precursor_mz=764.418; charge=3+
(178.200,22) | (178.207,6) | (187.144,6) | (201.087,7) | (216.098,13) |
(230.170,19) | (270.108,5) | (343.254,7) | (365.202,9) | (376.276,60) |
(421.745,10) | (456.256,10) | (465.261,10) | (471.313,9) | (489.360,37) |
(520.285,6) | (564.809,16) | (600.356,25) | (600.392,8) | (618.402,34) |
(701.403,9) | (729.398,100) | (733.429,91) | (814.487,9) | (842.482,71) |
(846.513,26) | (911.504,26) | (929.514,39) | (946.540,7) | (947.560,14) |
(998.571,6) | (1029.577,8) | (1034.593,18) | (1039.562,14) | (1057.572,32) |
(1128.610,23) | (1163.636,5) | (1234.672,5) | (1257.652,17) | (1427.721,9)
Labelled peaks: y1 +K(+229.16) 376.28; y2 +L 489.36; y3 +E 618.40; y4 +D 733.43; y5 +I 846.51; y6 +T 947.56; y7 +S 1034.59; y8 +E 1163.64; y9 +A 1234.67; b1 +(+229.16)-L 343.25; b2 +Q 471.31; b3 +E 600.36; b4 +E 729.40; b5 +L 842.48; b6 +S 929.51; b7 +Q 1057.57; b8 +A 1128.61; b9 +E 1257.65; y3-18 600.39; b6-18 911.50; b7-18 1039.56; b11-18 1427.72; a4 701.40; a5 814.49; a7 1029.58; int AE 201.09; int SQ 216.10; tag ion 230.17
Peptide: (+229.16)-LQEELSQAESTIDELK(+229.16) - high
Modified residues: a TMT 6/10/11-plex tag on the N-terminus and a TMT 6/10/11-plex tag on K16; Elemental formula: C93[13C]8H169N21[15N]2O36; Calculated monoisotopic mass: 2290.2310 Da; Cleavages seen: 15 of 15; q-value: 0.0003; Source protein: Dynactin subunit 1 (Dctn1, O08788); Order taken from the database: none

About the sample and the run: organism=Mus musculus. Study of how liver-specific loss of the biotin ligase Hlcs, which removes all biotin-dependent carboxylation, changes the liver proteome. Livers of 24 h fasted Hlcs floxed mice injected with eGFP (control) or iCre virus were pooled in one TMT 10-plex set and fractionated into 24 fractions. Conditions of this sample: run type: fraction series; material: liver; genotype: Hlcs floxed; time: 24 h fasted; tmt mix: eGFP-injected control and iCre-injected Hlcs liver knockout; fraction: 17. Proteins were proteolysed with trypsin. Fragmentation was carried out by HCD, with Orbitrap Fusion Lumos as the instrument.